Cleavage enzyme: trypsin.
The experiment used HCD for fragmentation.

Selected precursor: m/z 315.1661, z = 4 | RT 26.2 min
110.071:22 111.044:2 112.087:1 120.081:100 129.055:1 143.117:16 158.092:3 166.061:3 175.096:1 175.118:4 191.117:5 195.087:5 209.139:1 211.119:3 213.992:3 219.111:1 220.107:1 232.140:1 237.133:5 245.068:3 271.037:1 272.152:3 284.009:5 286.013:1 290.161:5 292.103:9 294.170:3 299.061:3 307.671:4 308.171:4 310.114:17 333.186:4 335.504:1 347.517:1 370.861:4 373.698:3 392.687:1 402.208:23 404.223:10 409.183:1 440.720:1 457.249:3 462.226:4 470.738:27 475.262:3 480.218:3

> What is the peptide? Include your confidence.
FAVHGDARATGR
Probability: 99%

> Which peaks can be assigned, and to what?
175.118	y(1)
232.140	y(2)
333.186	y(3)
404.223	y(4)
373.698	y(7)^2
402.208	y(8)^2
470.738	y(9)^2
370.861	y(11)^3
219.111	b(2)
158.092	y(1)-NH3
272.152	y(5)-NH3^2
307.671	y(6)-NH3^2
462.226	y(9)-NH3^2
191.117	a(2)
195.087	internal HG
209.139	internal VH-CO
237.133	internal VH
308.171	internal AVH
310.114	internal HGD
409.183	internal VHGD
110.071	immonium H
112.087	immonium R-NH3
120.081	immonium F

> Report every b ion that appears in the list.
b2.

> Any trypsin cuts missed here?
The enzyme failed to cut after R8, giving a count of 1.

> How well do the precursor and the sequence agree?
Calculated m/z: 315.1666; error: -1.7 ppm.

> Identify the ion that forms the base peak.
The m/z 120.081 peak is immonium F, meaning the immonium ion of phenylalanine.